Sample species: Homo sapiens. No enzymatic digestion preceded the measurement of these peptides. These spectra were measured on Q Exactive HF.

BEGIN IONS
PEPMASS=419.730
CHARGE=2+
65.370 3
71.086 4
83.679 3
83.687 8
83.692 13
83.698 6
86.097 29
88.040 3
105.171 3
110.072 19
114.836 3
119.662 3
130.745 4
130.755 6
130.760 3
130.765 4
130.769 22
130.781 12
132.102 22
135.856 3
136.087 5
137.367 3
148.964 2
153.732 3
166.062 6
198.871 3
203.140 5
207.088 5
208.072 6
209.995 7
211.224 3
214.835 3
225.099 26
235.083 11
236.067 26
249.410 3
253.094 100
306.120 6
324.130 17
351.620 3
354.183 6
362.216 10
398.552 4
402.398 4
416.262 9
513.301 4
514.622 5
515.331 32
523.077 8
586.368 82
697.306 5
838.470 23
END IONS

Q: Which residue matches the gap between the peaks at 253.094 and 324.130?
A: The observed gap, 71.036, agrees with the residue mass of alanine (A), 71.037.

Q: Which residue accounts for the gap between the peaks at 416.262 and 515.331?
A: Subtraction gives 99.069, which matches the residue mass of valine (V) (99.068).

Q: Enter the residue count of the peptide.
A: It has 8 residues.

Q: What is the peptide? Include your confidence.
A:
1. DHAVRGAL [secure]

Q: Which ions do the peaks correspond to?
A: 86.097 (imm L/I), 88.040 (a1), 110.072 (imm H), 132.102 (y1), 203.140 (y2), 225.099 (a2), 235.083 (b2-H2O), 253.094 (b2), 306.120 (b3-H2O), 324.130 (b3), 354.183 (b7++), 362.216 (y7++), 416.262 (y4), 515.331 (y5), 586.368 (y6)

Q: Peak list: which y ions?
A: y1, y2, y4, y5, y6 and y7.

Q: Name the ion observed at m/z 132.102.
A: m/z 132.102: y1, the last residue (L), charge 1+.